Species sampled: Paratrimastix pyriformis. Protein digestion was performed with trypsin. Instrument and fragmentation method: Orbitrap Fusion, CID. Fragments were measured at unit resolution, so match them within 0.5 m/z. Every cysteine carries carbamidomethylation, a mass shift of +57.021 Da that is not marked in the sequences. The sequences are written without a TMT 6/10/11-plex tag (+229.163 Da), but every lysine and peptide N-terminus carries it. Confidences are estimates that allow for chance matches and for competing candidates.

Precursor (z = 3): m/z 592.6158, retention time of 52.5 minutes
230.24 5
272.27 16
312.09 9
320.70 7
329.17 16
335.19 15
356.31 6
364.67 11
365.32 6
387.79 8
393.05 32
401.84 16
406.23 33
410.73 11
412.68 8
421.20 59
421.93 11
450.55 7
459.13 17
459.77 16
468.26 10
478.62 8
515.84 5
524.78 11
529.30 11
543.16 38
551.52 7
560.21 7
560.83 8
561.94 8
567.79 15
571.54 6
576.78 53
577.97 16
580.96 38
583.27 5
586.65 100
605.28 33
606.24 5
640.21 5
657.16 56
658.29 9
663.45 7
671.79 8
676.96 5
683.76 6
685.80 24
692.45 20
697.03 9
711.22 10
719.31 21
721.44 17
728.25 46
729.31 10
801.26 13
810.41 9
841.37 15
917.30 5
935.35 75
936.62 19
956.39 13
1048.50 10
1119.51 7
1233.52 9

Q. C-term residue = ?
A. The residue is arginine (R).

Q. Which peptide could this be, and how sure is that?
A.
#1 YPDNTDLANHACR (secure, 99%)

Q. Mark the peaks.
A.
m/z 335.19: y2+
m/z 406.23: y3+
m/z 543.16: y4+
m/z 272.27: y4++
m/z 657.16: y5+
m/z 329.17: y5++
m/z 728.25: y6+
m/z 364.67: y6++
m/z 841.37: y7+
m/z 421.20: y7++
m/z 956.39: y8+
m/z 478.62: y8++
m/z 529.30: y9++
m/z 692.45: y12++
m/z 393.05: b1+
m/z 605.28: b3+
m/z 719.31: b4+
m/z 410.73: b5++
m/z 935.35: b6+
m/z 468.26: b6++
m/z 1048.50: b7+
m/z 524.78: b7++
m/z 1119.51: b8+
m/z 560.21: b8++
m/z 1233.52: b9+
m/z 685.80: b10++
m/z 721.44: b11++
m/z 801.26: b12++
m/z 640.21: y5-NH3+
m/z 711.22: y6-NH3+
m/z 917.30: b6-H2O+
m/z 459.13: b6-H2O++
m/z 515.84: b7-H2O++
m/z 676.96: b10-H2O++
m/z 606.24: b3+ iso1
m/z 658.29: y5+ iso1
m/z 729.31: y6+ iso1